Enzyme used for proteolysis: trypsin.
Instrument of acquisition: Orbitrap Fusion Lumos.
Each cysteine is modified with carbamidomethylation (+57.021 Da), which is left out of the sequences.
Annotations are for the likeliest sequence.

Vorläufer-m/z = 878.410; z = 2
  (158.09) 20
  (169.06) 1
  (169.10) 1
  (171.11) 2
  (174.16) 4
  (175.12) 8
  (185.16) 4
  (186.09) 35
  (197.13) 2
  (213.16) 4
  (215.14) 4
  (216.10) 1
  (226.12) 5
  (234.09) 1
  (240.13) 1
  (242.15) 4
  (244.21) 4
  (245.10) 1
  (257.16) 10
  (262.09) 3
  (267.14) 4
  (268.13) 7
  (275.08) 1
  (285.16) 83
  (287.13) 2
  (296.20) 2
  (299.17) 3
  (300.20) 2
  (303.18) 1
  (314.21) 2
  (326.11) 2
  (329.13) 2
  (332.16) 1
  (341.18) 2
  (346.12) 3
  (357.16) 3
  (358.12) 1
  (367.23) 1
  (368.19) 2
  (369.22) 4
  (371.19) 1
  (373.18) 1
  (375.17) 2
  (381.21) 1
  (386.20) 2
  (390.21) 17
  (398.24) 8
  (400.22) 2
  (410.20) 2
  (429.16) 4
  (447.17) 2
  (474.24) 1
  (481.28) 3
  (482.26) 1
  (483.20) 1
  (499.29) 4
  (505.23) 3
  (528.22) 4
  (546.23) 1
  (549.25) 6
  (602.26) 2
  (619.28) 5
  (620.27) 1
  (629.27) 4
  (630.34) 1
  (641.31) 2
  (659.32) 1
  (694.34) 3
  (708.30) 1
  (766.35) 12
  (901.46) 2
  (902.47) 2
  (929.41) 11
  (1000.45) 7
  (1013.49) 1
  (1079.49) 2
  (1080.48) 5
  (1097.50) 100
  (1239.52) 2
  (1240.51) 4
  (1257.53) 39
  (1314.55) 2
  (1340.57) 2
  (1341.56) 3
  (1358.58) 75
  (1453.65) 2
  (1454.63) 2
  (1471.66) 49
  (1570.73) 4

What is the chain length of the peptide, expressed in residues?
15 amino acid residues.

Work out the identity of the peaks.
y1 +R	175.12
y2 +Q	303.18
y3 +S	390.21
y4 +D	505.23
y5 +N	619.28
y6 +F	766.35
y7 +Y	929.41
y8 +A	1000.45
y9 +P	1097.50
y9++	549.25
y10 +C	1257.53
y10++	629.27
y11 +T	1358.58
y12 +I	1471.66
y13 +V	1570.73
b2 +NA	186.09
b3 +V	285.16
b4 +I	398.24
b5 +T	499.29
b6 +C	659.32
b13	1453.65
y3-NH3	373.18
y5-NH3	602.26
y9-H2O	1079.49
y9-NH3	1080.48
y10-H2O	1239.52
y10-NH3	1240.51
y11-H2O	1340.57
y11-NH3	1341.56
y12-NH3	1454.63
b2-NH3	169.06
b3-H2O	267.14
b3-NH3	268.13
b4-NH3	381.21
b5-H2O	481.28
b5-NH3	482.26
b6-H2O	641.31
a2	158.09
a3	257.16
internal-PA	169.10
internal-AV	171.11
internal-VI-CO	185.16
internal-IT-H2O	197.13
internal-VI	213.16
internal-IT	215.14
internal-SQ	216.10
internal-TC-CO	234.09
internal-TC	262.09
internal-VIT-H2O	296.20
internal-VIT	314.21
internal-CPA	329.13
internal-PAY	332.16
internal-ITC-H2O	357.16
internal-ITC	375.17
internal-VITC	474.24
internal-PAYFND	708.30

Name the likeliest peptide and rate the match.
NAVITCPAYFNDSQR
Assignment confidence: 99%
Other candidates: none in contention

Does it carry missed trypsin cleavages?
No, none.